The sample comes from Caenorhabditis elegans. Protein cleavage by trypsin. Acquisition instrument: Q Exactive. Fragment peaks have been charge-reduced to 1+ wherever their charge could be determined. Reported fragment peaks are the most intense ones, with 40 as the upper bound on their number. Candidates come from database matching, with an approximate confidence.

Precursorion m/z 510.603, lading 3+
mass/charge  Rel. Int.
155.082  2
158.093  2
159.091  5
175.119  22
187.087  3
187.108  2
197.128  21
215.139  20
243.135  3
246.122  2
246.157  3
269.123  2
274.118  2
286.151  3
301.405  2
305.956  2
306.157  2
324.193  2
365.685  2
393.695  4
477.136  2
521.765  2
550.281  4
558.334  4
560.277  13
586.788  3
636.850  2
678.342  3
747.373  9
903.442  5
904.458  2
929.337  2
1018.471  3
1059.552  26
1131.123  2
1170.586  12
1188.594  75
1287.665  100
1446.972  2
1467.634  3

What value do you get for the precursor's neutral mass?
1528.787 Da; that is (m/z − 1.00728) times 3.

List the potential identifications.
EIVERPQQMLMR (firm, 99%)

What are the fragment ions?
y10 = 1287.665; y9 = 1188.594; y8 = 1059.552; y1 = 175.119; a2 = 215.139; y9-H2O = 1170.586; y7 = 903.442; y4 = 550.281; b2 = 243.135; ER internal = 286.151; y5 = 678.342; y1-NH3 = 158.093; y8-NH3 2+ = 521.765; y2 = 306.157; b3-H2O = 324.193

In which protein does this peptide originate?
Ribonucleoside-diphosphate reductase large subunit (rnr-1, Q03604), residues 168 to 179.

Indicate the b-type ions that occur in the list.
b2.

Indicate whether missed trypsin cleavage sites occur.
No missed cleavages.

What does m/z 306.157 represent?
That's y2 at m/z 306.157, in other words the last 2 residues (MR), charge 1+.